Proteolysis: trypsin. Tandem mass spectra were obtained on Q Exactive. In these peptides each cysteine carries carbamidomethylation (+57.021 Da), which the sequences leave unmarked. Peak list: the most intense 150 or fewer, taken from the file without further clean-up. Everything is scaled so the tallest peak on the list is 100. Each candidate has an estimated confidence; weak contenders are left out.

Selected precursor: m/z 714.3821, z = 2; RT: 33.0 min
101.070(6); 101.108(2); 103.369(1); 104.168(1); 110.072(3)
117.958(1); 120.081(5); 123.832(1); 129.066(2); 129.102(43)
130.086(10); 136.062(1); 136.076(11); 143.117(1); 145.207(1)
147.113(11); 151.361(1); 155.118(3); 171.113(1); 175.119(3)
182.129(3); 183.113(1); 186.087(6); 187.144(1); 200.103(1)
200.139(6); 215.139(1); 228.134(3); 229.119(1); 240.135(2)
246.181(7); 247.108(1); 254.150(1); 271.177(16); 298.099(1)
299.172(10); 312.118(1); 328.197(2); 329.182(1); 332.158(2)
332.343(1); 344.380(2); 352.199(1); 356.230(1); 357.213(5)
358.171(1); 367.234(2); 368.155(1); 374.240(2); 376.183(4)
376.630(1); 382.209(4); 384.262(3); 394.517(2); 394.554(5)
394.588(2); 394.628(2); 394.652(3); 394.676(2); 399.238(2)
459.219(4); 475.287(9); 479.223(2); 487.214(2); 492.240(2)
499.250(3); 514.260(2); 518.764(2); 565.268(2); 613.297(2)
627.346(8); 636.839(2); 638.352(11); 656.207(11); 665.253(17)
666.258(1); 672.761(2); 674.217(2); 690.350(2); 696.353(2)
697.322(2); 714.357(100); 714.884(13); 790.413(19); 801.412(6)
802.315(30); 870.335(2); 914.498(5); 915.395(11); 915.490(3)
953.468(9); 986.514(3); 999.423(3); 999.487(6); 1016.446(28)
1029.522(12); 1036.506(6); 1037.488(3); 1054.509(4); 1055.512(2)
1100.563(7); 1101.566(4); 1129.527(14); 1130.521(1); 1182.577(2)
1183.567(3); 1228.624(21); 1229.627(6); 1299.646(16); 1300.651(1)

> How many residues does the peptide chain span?
It has 13 residues.

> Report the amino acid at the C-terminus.
Lysine, i.e. K.

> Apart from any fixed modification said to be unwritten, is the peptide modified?
No modifications to list.

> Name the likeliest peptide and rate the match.
#1 KAGAADLYYTQVK, near certain

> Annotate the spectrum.
imm. Q 101.070, a1 101.108, y1-H2O 129.102, y1-NH3 130.086, imm. Y 136.076, y1 147.113, b2-H2O 182.129, b2-NH3 183.113, internal AGA 200.103, b2 200.139, internal QV 228.134, internal DL 229.119, b3-NH3 240.135, y2 246.181, b4 328.197, internal TQV 329.182, y3-H2O 356.230, y3-NH3 357.213, y3 374.240, b5-NH3 382.209, b5 399.238, y4 475.287, b6 514.260, b10-H2O²⁺ 518.764, b7 627.346, y5 638.352, b8 790.413, y6 801.412, y7 914.498, b9 953.468, y8 1029.522, b10-H2O 1036.506, b10-NH3 1037.488, b10 1054.509, b10 isotope 1055.512, y9 1100.563, y9 isotope 1101.566, b11 1182.577, y11 1228.624, y11 isotope 1229.627, y12 1299.646, y12 isotope 1300.651
Probably co-isolated: AGGLLTIHCENDK, charge 2, m/z 714.35; its peaks: b2 129.066, b3 186.087, b4 299.172, y3 376.183, y5 665.253, y6 802.315, y7 915.395, y8 1016.446, y9 1129.527